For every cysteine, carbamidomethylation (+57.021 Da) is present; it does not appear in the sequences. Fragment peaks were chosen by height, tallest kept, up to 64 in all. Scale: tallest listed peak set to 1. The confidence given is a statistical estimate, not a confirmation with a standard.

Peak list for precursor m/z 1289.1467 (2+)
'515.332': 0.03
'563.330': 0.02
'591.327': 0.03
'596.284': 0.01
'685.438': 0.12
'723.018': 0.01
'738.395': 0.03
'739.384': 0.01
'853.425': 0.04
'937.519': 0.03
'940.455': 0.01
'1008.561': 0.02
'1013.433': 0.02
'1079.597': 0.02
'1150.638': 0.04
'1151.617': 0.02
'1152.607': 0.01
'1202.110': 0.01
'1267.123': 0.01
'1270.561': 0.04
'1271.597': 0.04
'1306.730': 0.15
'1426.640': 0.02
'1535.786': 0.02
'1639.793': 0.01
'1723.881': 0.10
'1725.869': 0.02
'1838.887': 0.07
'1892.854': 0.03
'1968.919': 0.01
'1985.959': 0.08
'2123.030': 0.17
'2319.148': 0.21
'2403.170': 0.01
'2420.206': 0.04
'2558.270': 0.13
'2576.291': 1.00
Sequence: GVTPVHFDSTNDGVAAAHDAVNLLR with an M+1 precursor [very high]
PTMs: none
Chemical formula: C111H174N34O37
Theoretical neutral mass: 2575.2779 Da
Intensity explained: 87%
Bond coverage: 15 of 24
Observed mass: 2576.279 Da (M+1 peak)
Order not fixed by the main ion series: G1-V2, P4-V5, N11-D12, G13-V14, H18-D19, A20-V21, N22-R25
Annotated peaks: {"515.332": "y4", "563.330": "a6", "591.327": "b6", "596.284": "internal PVHFD", "685.438": "y6", "738.395": "b7", "853.425": "b8", "937.519": "y8", "940.455": "b9", "1008.561": "y9", "1079.597": "y10", "1150.638": "y11", "1270.561": "b12", "1306.730": "y13", "1535.786": "y15", "1639.793": "b17", "1723.881": "y17", "1838.887": "y18", "1985.959": "y19", "2123.030": "y20", "2319.148": "y22", "2403.170": "y23-NH3", "2420.206": "y23", "2576.291": "prec"}

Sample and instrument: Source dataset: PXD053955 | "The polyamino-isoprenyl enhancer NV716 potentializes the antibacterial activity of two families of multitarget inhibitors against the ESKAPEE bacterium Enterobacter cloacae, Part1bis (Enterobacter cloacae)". Sampled organism(s): Enterobacter cloacae. The digest was prepared with trypsin. The mass spectrometer was Q Exactive Plus. Fragment m/z values are singly charged equivalents where a charge could be assigned, and as recorded otherwise.